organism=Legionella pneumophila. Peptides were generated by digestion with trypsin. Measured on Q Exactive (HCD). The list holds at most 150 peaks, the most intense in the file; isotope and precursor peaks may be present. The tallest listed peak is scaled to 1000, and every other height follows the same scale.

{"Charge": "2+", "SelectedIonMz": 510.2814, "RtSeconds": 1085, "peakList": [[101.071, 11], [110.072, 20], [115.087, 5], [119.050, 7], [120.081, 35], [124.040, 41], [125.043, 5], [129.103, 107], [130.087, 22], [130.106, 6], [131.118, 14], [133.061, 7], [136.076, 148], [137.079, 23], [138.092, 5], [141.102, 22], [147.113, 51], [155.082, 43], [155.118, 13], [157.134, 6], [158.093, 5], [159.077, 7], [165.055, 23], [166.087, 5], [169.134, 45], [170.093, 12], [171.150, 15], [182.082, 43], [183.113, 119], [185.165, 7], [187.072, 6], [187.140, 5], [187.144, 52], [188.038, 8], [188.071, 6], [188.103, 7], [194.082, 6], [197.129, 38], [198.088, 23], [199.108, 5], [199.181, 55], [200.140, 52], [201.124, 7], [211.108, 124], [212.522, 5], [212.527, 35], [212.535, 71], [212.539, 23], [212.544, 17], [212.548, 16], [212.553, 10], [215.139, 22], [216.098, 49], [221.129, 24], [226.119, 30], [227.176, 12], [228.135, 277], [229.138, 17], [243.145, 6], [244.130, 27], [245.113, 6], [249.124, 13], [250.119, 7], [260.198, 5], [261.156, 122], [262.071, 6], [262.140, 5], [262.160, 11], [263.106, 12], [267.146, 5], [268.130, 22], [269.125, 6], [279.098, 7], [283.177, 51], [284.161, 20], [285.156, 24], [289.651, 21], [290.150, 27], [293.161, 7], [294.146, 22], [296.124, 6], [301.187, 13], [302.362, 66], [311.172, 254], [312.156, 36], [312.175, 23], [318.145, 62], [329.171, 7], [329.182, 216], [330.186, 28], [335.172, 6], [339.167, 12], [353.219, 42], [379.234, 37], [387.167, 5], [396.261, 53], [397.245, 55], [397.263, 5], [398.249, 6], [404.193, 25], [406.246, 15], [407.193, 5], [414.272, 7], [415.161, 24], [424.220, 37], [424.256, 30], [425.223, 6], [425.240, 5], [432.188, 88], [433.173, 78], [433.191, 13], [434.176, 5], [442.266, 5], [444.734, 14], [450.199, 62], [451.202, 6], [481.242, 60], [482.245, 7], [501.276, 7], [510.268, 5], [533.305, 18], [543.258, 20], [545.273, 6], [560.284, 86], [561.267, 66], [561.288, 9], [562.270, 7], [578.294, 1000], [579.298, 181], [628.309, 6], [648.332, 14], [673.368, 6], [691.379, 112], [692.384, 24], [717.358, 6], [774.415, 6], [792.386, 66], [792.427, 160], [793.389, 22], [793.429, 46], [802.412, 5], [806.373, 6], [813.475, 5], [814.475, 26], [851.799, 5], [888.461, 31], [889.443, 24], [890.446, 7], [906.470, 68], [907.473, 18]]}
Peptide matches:
* LNTLPGYNK | high, 99%
Modified residues: none
Precursor mass error: +3.4 ppm
Explained intensity: 68%
Bond coverage: 8 of 8
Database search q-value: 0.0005
Protein's organism: Legionella pneumophila
Explained peaks:
129.103 → y1-H2O
130.087 → y1-NH3
130.106 → y1-H2O isotope
136.076 → imm Y
137.079 → imm Y isotope
147.113 → y1
155.082 → int. PG
187.144 → int. TL-CO
188.103 → int. NT-CO
197.129 → int. TL-H2O
198.088 → int. NT-H2O
200.140 → a2
211.108 → b2-NH3
215.139 → int. TL
216.098 → int. NT
228.135 → b2
229.138 → b2 isotope
243.145 → y2-H2O
244.130 → y2-NH3
261.156 → y2
262.160 → y2 isotope
289.651 → y5(2+)
301.187 → a3
311.172 → b3-H2O
312.156 → b3-NH3
312.175 → b3-H2O isotope
318.145 → int. PGY
329.182 → b3
330.186 → b3 isotope
407.193 → y3-NH3
414.272 → a4
424.220 → y3
424.256 → b4-H2O
425.223 → y3 isotope
425.240 → b4-NH3
432.188 → int. PGYN
433.191 → int. PGYN isotope
442.266 → b4
444.734 → y8-H2O(2+)
481.242 → y4
482.245 → y4 isotope
501.276 → prec-H2O(2+)
561.267 → y5-NH3
562.270 → y5-NH3 isotope
578.294 → y5
579.298 → y5 isotope
691.379 → y6
692.384 → y6 isotope
774.415 → y7-H2O
792.427 → y7
793.429 → y7 isotope
888.461 → y8-H2O
889.443 → y8-NH3
890.446 → y8-NH3 isotope
906.470 → y8
907.473 → y8 isotope